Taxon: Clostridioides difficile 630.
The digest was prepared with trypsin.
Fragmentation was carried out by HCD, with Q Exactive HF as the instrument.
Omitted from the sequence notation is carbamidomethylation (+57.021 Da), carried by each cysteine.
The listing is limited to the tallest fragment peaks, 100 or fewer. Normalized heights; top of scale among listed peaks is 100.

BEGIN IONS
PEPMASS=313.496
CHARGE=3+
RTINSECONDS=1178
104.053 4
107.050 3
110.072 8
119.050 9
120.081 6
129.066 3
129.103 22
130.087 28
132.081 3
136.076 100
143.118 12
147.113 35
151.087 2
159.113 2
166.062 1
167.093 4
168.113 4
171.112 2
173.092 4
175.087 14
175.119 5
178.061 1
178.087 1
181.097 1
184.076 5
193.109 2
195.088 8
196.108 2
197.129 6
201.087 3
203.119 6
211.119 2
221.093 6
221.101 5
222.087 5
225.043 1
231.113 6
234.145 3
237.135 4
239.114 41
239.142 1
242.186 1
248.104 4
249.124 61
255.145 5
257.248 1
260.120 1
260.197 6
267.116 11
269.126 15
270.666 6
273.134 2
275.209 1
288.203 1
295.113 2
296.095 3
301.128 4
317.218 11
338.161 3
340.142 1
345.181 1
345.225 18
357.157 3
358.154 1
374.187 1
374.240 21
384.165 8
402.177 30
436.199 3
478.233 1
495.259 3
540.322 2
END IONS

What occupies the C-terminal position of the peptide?
K, that is, lysine.

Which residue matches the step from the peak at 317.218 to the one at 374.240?
Difference 57.022, in line with glycine (G) (residue mass 57.021).

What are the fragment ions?
y1+ (147.113); y2+ (260.197); y3+ (317.218); y3++ (159.113); y4+ (374.240); b2+ (239.114); b3+ (402.177); b6++ (340.142); y1-H2O+ (129.103); y1-NH3+ (130.087); y2-H2O+ (242.186); b2-H2O+ (221.101); b3-H2O+ (384.165); a2+ (211.119); a3+ (374.187); internal GI-CO (143.118); internal GI (171.112); internal YG (221.093); internal HY-CO (273.134); internal HY (301.128); imm H (110.072); imm Y (136.076)

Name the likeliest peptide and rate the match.
THYYGGIK
Posterior probability: 99%

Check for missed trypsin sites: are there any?
There are none.

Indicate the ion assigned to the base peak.
Ion imm Y is the peak at m/z 136.076: the immonium ion of tyrosine.

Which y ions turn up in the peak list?
y1, y2, y3 and y4.

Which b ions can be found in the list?
b2, b3 and b6.